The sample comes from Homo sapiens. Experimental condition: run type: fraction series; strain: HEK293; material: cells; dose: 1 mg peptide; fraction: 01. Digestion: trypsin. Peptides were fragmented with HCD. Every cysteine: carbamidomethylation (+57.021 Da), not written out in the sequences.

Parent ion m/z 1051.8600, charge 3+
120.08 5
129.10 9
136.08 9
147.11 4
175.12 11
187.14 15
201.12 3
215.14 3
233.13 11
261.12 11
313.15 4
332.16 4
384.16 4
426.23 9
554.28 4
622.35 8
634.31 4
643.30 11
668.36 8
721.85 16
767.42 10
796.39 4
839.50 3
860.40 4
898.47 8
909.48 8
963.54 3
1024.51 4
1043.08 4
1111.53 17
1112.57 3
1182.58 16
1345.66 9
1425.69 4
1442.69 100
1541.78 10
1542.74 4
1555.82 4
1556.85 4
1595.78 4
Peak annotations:
ion	m/z
y1 +R	175.12
y4 +TMF	554.28
y6 +LE	796.39
y7 +L	909.48
y8 +D	1024.51
y9 +S	1111.53
y10 +A	1182.58
y11 +Y	1345.66
y12 +P	1442.69
y12++	721.85
y13 +V	1541.78
b2 +TI	215.14
y12-NH3	1425.69
b6-H2O	622.35
b9-H2O	963.54
b15-NH3	1595.78
a2	187.14
int(SL)	201.12
int(PY-CO)	233.13
int(PY)	261.12
int(PSQ)	313.15
int(PYA)	332.16
int(IPSQ)	426.23
int(PSQILE)	668.36
imm F	120.08
imm Y	136.08
First choice: TIPSQILEVMGDQSLVPYASDLLETMFR [90%]
Elemental formula: C140H225N33O45S2 | Precursor neutral mass: 3152.558 Da | Stretches of unproven order: T1-I2, P3-L15, L23-E24, T25-F27